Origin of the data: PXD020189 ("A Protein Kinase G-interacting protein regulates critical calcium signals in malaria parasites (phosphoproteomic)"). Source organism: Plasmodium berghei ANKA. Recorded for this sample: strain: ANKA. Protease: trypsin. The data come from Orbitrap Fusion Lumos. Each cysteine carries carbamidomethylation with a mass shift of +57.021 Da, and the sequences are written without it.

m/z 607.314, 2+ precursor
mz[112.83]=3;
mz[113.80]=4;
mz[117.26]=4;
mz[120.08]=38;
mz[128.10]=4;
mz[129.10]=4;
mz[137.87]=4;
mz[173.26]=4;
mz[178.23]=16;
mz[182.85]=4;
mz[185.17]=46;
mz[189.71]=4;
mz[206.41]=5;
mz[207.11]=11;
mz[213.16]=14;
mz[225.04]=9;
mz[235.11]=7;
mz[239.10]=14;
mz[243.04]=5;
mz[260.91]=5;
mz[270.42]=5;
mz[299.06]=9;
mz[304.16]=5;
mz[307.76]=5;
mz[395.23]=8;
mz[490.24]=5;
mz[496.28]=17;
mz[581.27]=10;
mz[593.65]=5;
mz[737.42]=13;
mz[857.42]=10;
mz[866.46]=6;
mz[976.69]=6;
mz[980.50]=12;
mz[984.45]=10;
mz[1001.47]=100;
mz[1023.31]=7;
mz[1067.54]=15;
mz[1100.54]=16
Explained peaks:
ion	m/z
y2	304.16
y4	581.27
y6	857.42
y8	1001.47
y9	1100.54
b2	213.16
y8-NH3	984.45
a2	185.17
Assignment: IVGSYLYNER
Match confidence: 99%
Modified residues: none | Bonds covered: 5 of 9 | Protein match: RNA polymerase II-associated protein 1, putative (PBANKA_0516700, A0A509AF18) | Position in protein: 625-634 | Organism: Plasmodium berghei | Observed mass: 1212.613 Da | Residues the ladder does not order: G3-S4, Y5-L6, Y7-N8, E9-R10
Likely co-fragmented peptide: FSNEQITTFK [z=2] - b2 235.11, y3 395.23, y4 496.28, y6 737.42, y7 866.46, y8 980.50, y9 1067.54